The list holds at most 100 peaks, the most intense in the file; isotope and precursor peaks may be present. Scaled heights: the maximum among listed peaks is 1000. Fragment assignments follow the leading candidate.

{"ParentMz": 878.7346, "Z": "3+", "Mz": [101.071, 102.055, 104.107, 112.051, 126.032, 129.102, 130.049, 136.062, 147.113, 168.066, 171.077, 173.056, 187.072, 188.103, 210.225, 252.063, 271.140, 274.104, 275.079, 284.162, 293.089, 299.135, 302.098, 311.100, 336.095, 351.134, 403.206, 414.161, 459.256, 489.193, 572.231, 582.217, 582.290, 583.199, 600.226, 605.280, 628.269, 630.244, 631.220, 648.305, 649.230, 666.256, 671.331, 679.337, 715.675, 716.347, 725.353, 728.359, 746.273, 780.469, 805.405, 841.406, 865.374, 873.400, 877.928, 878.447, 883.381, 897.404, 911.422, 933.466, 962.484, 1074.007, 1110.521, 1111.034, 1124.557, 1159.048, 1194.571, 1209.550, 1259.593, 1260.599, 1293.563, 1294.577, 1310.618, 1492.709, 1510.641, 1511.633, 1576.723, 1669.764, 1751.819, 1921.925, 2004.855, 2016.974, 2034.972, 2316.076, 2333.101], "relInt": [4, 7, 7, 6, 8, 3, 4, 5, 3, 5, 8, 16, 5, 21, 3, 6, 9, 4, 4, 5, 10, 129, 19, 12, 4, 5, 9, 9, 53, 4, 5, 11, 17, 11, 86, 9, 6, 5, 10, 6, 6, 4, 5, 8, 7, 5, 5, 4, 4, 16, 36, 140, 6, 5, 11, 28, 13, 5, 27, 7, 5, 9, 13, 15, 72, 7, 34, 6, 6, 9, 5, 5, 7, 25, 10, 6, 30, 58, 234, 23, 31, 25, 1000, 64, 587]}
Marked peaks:
- 101.071: imm Q
- 102.055: imm E
- 129.102: y(1)-18
- 147.113: y(1)
- 171.077: internal P[Oxidation]G
- 173.056: b(2)
- 187.072: internal GE
- 274.104: a(3)
- 284.162: internal P[Oxidation]GL
- 299.135: internal P[Oxidation]GQ
- 302.098: b(3)
- 459.256: y(5)
- 572.231: a(6)
- 582.217: b(6)-18
- 582.290: internal P[Oxidation]GQP[Oxidation]GL
- 583.199: b(6)-17
- 600.226: b(6)
- 605.280: b(12)^2
- 628.269: internal P[Oxidation]GRDGE
- 671.331: y(7)
- 728.359: y(8)
- 841.406: y(9)
- 865.374: b(9)-18
- 883.381: b(9)
- 897.404: b(18)^2
- 1110.521: y(23)^2
- 1124.557: y(12)
- 1209.550: b(12)
- 1310.618: y(14)
- 1510.641: b(15)
- 1511.633: b(15) iso1
- 1751.819: y(18)
- 1921.925: y(20)
- 2016.974: y(21)-18
- 2034.972: y(21)
- 2316.076: y(24)-17
- 2333.101: y(24)
Peptide: DGEP[Oxidation]GQP[Oxidation]GLP[Oxidation]GRDGEP[Oxidation]GLP[Oxidation]GPDGPTGK 35%; alternatively something else 65%
Observed mass: 2633.182 Da

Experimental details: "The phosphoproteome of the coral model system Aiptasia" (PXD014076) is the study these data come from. The origin of the sample is Exaiptasia diaphana. The sample: material: whole anemones; extract: TiO2 phosphopeptide enrichment after high pH fractionation. For digestion, trypsin was used. These are deconvoluted peaks, so an ion of higher charge, the precursor included, can appear at its 1+ m/z.